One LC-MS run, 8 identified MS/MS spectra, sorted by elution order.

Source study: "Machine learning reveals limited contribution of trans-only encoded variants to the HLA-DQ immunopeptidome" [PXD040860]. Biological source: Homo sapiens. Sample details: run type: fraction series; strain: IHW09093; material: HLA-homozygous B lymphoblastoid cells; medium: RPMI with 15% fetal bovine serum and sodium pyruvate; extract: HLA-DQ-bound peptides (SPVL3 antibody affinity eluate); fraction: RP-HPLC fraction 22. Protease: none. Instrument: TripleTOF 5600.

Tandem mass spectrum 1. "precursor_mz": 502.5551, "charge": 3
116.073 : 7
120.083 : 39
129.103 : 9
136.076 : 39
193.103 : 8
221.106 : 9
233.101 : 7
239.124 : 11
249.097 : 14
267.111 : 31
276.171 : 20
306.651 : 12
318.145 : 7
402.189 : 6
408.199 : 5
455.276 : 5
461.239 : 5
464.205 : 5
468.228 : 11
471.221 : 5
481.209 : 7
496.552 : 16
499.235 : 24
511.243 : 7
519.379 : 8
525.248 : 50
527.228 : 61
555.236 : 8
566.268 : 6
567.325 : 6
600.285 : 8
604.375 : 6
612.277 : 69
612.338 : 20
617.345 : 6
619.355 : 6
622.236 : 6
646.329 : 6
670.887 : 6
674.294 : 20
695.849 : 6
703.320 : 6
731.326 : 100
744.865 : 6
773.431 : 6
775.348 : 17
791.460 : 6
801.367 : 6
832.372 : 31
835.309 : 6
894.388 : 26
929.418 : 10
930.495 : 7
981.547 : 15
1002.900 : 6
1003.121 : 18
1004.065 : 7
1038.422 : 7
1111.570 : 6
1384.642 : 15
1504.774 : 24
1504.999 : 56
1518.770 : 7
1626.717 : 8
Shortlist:
- HEPYFGYSGAFKC [99%]
Molecular formula: C71H92N16O19S
Error: -0.7 ppm
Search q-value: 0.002
Peaks accounted for: 120.083 (immonium F), 136.076 (immonium Y), 233.101 (y2-NH3), 249.097 (b2-H2O), 267.111 (b2), 276.171 (internal FK), 306.651 (y6²⁺), 408.199 (internal PYF), 468.228 (y4), 481.209 (y9-H2O²⁺), 496.552 (precursor-H2O³⁺), 499.235 (a4), 525.248 (y5), 527.228 (b4), 555.236 (b10²⁺), 612.277 (y6), 674.294 (b5), 703.320 (a6), 731.326 (b6), 775.348 (y7), 832.372 (y8), 894.388 (b7), 1038.422 (b9), 1384.642 (b12)

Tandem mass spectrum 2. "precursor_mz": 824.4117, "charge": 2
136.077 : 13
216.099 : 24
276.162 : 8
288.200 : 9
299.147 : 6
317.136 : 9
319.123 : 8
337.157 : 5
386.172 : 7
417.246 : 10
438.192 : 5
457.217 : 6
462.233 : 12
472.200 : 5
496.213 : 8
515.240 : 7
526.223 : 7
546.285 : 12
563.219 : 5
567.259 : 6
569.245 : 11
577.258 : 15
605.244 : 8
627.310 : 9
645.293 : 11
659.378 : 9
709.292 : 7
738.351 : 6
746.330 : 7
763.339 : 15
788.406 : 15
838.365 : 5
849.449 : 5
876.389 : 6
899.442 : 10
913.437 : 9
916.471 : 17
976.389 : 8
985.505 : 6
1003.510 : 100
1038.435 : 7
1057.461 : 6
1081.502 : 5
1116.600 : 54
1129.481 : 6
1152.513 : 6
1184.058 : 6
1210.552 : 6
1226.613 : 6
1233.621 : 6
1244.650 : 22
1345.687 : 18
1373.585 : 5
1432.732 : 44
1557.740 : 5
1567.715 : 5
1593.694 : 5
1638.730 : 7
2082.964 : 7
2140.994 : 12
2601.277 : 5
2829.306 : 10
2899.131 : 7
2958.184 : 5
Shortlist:
- SQSTQISQELEELR [99%]
Molecular formula: C67H114N20O28
Error: -1.4 ppm
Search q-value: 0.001
Peaks accounted for: 216.099 (b2), 288.200 (y2), 386.172 (b4-H2O), 417.246 (y3), 546.285 (y4), 627.310 (b6-H2O), 659.378 (y5), 788.406 (y6), 899.442 (y7-NH3), 916.471 (y7), 985.505 (y8-H2O), 1003.510 (y8), 1116.600 (y9), 1226.613 (y10-H2O), 1244.650 (y10), 1345.687 (y11), 1432.732 (y12)

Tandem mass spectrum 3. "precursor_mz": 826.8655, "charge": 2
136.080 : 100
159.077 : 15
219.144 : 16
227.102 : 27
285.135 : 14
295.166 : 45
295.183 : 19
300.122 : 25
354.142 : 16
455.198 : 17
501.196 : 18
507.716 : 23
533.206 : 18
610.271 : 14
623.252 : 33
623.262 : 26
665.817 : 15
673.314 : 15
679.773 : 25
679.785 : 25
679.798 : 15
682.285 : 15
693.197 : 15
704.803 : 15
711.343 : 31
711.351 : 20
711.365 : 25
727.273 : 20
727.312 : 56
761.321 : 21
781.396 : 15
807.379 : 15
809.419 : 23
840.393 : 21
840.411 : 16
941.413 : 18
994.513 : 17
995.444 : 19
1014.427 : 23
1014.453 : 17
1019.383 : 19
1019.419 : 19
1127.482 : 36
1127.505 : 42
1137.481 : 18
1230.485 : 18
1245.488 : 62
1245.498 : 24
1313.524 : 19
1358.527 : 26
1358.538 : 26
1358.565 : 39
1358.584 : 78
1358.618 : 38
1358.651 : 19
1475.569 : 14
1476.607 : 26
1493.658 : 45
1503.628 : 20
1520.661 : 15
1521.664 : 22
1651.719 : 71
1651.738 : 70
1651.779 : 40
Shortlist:
- IPEFSHETADCQYL [99%]
Molecular formula: C73H105N17O25S
Error: -1.4 ppm
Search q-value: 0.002
Peaks accounted for: 295.166 (y2), 354.142 (internal SHE), 623.252 (y5-H2O), 679.785 (b12²⁺), 711.343 (b6), 727.312 (internal PEFSHE), 761.321 (b13²⁺), 840.393 (b7), 941.413 (b8), 1127.505 (b10), 1230.485 (b11), 1313.524 (y11), 1358.565 (b12), 1503.628 (b13-H2O), 1521.664 (b13)

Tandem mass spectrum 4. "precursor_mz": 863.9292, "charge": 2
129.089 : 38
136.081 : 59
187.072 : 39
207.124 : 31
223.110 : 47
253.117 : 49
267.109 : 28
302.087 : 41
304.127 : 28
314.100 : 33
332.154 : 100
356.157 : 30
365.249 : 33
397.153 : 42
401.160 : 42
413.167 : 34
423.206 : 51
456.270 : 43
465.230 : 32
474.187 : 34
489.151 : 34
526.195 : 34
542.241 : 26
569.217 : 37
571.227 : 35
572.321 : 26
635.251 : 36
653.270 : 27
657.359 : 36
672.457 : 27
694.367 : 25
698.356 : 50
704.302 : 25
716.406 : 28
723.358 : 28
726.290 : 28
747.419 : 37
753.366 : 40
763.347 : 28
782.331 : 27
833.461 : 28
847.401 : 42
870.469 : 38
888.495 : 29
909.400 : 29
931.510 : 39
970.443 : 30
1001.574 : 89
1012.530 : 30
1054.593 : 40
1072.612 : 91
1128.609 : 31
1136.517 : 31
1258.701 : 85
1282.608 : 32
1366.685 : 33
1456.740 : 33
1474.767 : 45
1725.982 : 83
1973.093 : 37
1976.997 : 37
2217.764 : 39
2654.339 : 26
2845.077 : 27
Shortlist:
- APYLKVDTIAADESFS [99%]
Molecular formula: C78H119N17O27
Error: -1.3 ppm
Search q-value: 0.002
Peaks accounted for: 253.117 (y2), 332.154 (b3), 572.321 (b11²⁺), 694.367 (b13²⁺), 698.356 (y13²⁺), 716.406 (internal PYLKVD), 726.290 (y7), 870.469 (b8-H2O), 888.495 (b8), 1001.574 (b9), 1054.593 (b10-H2O), 1072.612 (b10), 1136.517 (y11-H2O), 1258.701 (b12), 1282.608 (y12), 1456.740 (b14-H2O), 1474.767 (b14)

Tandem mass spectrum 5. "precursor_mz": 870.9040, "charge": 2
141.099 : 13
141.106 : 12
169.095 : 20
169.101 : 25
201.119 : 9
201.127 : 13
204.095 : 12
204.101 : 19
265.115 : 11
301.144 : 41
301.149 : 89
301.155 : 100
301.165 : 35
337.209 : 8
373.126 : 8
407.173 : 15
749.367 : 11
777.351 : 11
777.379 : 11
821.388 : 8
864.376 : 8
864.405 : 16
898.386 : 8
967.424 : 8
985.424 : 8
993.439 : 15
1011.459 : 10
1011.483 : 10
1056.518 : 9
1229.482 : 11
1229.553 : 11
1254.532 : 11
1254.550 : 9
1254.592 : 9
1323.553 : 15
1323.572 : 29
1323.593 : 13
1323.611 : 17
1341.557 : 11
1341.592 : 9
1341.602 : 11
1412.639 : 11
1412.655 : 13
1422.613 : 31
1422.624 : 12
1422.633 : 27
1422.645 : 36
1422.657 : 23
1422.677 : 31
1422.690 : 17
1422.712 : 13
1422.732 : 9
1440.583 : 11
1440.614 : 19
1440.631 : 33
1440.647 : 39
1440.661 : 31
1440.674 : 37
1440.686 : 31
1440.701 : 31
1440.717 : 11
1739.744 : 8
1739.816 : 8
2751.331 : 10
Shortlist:
- DLQPWHSFGADSVPAN [90%]
Molecular formula: C78H109N21O25
Error: +1.8 ppm
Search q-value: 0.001
Peaks accounted for: 201.127 (a2), 204.095 (y2), 301.149 (y3), 749.367 (a6), 777.379 (b6), 864.405 (b7), 993.439 (b8-H2O), 1011.459 (b8), 1254.550 (b11), 1323.572 (b12-H2O), 1341.592 (b12), 1412.655 (a13), 1422.645 (b13-H2O), 1440.661 (b13)

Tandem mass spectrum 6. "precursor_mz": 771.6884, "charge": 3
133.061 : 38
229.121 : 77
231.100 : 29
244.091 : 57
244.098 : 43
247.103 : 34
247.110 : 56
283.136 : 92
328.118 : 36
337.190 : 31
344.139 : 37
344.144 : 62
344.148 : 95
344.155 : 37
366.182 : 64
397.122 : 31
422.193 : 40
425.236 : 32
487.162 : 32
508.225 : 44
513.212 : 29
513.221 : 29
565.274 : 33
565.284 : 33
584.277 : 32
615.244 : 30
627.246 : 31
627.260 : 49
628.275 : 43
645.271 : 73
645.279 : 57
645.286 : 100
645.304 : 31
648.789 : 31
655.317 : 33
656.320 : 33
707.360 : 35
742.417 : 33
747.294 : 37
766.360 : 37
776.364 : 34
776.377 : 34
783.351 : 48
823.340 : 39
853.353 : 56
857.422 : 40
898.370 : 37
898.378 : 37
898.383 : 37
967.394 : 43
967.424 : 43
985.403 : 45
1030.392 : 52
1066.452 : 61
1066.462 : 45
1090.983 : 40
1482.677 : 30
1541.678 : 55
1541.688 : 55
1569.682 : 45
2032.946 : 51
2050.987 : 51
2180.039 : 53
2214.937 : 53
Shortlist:
- LDDLQPWHSFGADSVPANTEN [90%]
Molecular formula: C101H145N27O36
Error: +3.8 ppm
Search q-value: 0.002
Peaks accounted for: 133.061 (y1), 229.121 (b2), 244.091 (y2-H2O), 283.136 (internal PAN), 344.144 (b3), 508.225 (internal PWHS), 627.260 (y6-H2O), 628.275 (y6-NH3), 645.286 (y6), 648.789 (b11²⁺), 776.364 (b14-H2O²⁺), 967.424 (b18-NH3²⁺), 1090.983 (b20²⁺), 1482.677 (b13), 1541.688 (a14), 1569.682 (b14)

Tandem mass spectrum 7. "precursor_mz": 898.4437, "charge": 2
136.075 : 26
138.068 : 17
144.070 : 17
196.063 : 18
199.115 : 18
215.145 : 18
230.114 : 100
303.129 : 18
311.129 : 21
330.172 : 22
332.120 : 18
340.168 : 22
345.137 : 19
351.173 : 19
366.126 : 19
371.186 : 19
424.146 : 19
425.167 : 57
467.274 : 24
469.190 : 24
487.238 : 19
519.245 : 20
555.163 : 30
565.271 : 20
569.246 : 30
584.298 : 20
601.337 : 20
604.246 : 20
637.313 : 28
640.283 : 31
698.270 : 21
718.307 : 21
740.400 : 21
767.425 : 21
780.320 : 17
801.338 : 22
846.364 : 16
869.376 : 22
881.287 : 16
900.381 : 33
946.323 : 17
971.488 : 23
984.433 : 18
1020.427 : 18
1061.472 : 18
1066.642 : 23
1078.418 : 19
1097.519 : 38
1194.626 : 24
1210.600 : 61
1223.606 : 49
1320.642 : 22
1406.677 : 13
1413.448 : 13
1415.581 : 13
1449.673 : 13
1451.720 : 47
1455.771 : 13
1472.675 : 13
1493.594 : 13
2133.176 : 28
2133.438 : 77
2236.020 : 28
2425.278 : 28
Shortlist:
- [Gln->pyro-Glu]-QKDDVAQTDLLQIDPN [99%]
Molecular formula: C76H122N20O30
Error: +5.2 ppm
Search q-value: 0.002
Peaks accounted for: 230.114 (y2), 345.137 (y3), 569.246 (b5), 640.283 (b6), 869.376 (b8), 984.433 (b9), 1097.519 (b10), 1210.600 (b11), 1320.642 (b12-H2O), 1451.720 (b13)

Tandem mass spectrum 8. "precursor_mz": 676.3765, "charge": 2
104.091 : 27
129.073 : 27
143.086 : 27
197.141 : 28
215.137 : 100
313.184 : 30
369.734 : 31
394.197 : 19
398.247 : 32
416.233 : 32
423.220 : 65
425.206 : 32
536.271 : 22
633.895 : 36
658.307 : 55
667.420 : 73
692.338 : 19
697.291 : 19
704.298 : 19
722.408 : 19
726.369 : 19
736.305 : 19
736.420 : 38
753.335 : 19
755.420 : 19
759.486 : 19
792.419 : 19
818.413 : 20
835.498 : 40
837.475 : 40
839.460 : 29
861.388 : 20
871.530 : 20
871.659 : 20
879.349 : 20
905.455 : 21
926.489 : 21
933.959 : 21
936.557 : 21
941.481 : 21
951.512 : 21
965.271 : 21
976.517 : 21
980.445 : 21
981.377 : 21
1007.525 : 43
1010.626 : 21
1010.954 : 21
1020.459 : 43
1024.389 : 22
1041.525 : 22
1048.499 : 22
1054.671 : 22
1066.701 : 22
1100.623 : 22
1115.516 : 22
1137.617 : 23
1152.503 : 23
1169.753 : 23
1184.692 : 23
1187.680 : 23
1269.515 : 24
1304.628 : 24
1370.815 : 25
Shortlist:
- VPPEVTVLTNSPV [90%]
Molecular formula: C61H102N14O20
Error: -0.8 ppm
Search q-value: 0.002
Peaks accounted for: 215.137 (y2), 423.220 (b4), 722.408 (b7), 835.498 (b8), 936.557 (b9), 1041.525 (y10-NH3), 1137.617 (b11)